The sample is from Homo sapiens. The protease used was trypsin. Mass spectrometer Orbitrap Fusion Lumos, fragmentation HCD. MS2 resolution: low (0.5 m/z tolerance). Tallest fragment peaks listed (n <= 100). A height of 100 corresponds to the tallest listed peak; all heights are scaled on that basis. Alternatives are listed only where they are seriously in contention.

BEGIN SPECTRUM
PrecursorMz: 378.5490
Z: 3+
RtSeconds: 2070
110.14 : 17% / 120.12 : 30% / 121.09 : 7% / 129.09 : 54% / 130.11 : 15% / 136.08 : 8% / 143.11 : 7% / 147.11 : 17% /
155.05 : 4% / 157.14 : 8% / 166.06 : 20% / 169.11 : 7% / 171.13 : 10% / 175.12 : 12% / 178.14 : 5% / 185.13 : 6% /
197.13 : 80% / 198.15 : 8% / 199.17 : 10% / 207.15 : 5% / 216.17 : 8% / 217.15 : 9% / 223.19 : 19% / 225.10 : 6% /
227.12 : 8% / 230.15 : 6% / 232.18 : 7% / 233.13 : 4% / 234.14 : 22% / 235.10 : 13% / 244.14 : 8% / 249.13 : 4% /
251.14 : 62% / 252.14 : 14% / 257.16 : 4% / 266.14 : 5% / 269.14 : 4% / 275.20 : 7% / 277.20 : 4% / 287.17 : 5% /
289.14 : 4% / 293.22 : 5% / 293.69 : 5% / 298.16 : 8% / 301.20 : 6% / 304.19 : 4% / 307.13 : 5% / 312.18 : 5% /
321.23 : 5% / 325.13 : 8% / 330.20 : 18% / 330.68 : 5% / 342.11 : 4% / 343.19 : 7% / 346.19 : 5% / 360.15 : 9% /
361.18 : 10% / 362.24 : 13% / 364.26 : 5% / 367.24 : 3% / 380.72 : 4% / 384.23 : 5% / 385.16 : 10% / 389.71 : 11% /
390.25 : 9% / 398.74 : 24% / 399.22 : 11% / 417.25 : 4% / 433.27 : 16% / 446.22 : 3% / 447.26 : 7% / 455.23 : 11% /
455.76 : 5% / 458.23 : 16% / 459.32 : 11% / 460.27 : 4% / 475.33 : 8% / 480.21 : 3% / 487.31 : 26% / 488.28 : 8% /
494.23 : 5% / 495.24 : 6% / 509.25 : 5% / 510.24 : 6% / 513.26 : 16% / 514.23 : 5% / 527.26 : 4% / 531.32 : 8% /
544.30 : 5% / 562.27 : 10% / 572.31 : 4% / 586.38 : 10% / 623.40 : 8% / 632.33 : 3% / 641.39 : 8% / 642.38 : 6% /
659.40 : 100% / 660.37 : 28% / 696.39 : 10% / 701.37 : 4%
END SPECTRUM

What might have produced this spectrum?
(-17.03)-QILHPEASKK, 99%

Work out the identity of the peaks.
659.40: y6; 197.13: a2; 129.09: y1-18; 660.37: y6 13C; 398.74: y7(2+); 330.20: y6(2+) or b9(3+); 110.14: imm(H); 147.11: y1; 458.23: b4-17; 433.27: y4; 362.24: y3; 455.23: y8(2+); 562.27: y5; 475.33: b4; 275.20: y2; 225.10: b2; 572.31: b5; 701.37: b6

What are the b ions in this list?
b2, b4, b5 and b6.

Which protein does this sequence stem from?
Epithelial splicing regulatory protein 1 (ESRP1, Q6NXG1), residues 116 to 125.

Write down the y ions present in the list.
y1, y2, y3, y4, y5, y6, y7 and y8.